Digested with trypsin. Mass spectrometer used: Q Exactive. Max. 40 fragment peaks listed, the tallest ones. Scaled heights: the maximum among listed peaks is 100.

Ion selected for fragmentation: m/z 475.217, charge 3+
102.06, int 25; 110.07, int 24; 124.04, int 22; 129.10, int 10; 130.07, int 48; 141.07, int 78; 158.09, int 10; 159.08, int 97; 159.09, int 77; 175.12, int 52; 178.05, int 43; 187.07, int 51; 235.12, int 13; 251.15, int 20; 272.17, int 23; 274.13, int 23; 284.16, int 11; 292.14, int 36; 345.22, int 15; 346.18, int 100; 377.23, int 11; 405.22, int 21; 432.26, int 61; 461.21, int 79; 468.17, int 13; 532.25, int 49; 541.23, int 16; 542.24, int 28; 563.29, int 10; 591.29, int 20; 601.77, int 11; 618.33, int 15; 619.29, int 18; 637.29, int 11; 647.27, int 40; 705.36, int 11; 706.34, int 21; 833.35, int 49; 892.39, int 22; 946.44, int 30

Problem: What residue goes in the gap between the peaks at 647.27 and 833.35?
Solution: The two peaks differ by 186.08; this matches tryptophan (W), residue mass 186.08.

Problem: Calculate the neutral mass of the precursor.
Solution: It comes to 1422.629 Da, via (m/z − 1.00728) × 3.

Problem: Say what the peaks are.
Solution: 175.12: y(1) +R, 346.18: y(3) +GN, 461.21: y(4) +D, 532.25: y(5) +A, 647.27: y(6) +D, 833.35: y(7) +W, 946.44: y(8) +L, 619.29: y(11)++ +GPH, 187.07: b(2) +GE, 892.39: b(8), 158.09: y(1)-NH3, 159.08: a(2), 235.12: internal PH, 251.15: internal HL, 292.14: internal GPH, 405.22: internal GPHL, 102.06: imm E, 110.07: imm H, 159.09: imm W

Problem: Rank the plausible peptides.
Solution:
1. GEGPHLWDADGNR (99%)

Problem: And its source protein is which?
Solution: Glutamate-1-semialdehyde 2,1-aminomutase (hemL, A0A9R0U5X9), residues 43 to 55.